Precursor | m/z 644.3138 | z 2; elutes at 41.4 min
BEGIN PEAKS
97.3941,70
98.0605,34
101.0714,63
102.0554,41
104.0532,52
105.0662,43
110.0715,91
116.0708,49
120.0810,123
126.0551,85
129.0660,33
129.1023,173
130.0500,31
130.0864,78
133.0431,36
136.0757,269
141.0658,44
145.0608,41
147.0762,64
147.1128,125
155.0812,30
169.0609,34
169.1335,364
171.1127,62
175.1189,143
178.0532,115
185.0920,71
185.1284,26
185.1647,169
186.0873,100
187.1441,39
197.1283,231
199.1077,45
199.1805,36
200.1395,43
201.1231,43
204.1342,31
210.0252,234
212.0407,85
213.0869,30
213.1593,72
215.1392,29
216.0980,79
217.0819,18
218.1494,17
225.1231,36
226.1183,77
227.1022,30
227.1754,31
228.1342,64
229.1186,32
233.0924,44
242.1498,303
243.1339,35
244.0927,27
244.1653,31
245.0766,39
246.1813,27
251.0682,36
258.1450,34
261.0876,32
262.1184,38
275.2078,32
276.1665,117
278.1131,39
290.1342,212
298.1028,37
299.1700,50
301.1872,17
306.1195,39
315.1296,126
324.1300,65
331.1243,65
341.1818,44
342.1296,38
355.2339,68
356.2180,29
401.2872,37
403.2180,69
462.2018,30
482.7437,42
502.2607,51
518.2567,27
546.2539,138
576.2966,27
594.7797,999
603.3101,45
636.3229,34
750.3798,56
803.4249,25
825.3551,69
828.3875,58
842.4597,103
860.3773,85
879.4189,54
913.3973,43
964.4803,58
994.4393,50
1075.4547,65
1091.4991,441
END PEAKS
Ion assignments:
- 175.1189: y1+ +R
- 276.1665: y2+ +T
- 502.2607: y4+ +PE
- 603.3101: y5+ +T
- 750.3798: y6+ +F
- 879.4189: y7+ +E
- 994.4393: y8+ +D
- 1091.4991: y9+ +P
- 546.2539: y9++
- 594.7797: y10++ +P
- 197.1283: b2+ +VP
- 169.1335: a2+
- 342.1296: int(PDE)
- 102.0554: immonium E
- 120.0810: immonium F
Peptide: VPPDEFTPETR, secure
Modifications: none; Elemental formula: C57H86N14O20; Calculated mass: 1286.6143 Da; Precursor mass error: -1.0 ppm; Bond coverage: 9 of 10; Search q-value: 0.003; Species: Porites lobata; Order not fixed by the main ion series: P8-E9

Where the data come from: The sample analysed here came from Porites lobata. Reciprocal transplant experiment with lobe coral colonies from a polluted nearshore site and a less polluted offshore site, testing whether the populations are locally adapted. Fragments of three colonies per population were back- or cross-transplanted for 30 days (4 origin-by-site treatments) and the coral host proteome was compared. Recorded for this sample: material: coral fragment; extract: host S9 post-mitochondrial protein fraction, tryptic digest. Proteolytic enzyme: trypsin. These are HCD spectra acquired on Q Exactive.